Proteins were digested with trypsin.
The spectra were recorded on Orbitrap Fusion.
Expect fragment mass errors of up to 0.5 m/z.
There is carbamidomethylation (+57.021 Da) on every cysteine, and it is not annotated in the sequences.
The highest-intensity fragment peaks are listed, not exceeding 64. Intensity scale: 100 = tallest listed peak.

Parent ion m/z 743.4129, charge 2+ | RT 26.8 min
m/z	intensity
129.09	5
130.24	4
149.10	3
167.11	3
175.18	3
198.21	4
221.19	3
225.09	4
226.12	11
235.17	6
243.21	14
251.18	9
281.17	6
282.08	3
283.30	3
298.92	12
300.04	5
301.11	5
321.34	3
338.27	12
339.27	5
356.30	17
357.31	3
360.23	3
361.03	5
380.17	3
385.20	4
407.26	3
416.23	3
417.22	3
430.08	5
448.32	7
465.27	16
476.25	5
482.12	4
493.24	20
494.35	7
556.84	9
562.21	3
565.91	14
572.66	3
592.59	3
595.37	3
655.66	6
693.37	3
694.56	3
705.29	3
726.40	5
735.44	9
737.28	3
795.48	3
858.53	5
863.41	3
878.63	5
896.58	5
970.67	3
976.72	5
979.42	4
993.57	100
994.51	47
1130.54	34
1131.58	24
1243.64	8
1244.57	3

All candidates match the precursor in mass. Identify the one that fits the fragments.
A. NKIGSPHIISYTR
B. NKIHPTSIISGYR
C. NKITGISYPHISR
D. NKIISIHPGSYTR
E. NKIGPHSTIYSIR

B, namely NKIHPTSIISGYR. The number of matched b and y ions is 7 for A, 14 for B, 8 for C, 8 for D and 7 for E.

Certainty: 99%
Explained peaks: y9 at 993.57 | y9 iso1 at 994.51 | y10 at 1130.54 | y10 iso1 at 1131.58 | b4 at 493.24 | b3 at 356.30 | a4 or y4-NH3 at 465.27 | y10²⁺ at 565.91 | b2 at 243.21 | y2 or b3-H2O at 338.27 | b2-NH3 at 226.12 | y10-H2O²⁺ at 556.84 | y11 at 1243.64 | b4 iso1 at 494.35 | b4-NH3 at 476.25 | y8-H2O at 878.63 | y8 at 896.58 | b2-H2O at 225.09 | y4 at 482.12 | b3 iso1 at 357.31 | y11 iso1 at 1244.57 | y7 at 795.48 | y5 at 595.37 | y1 at 175.18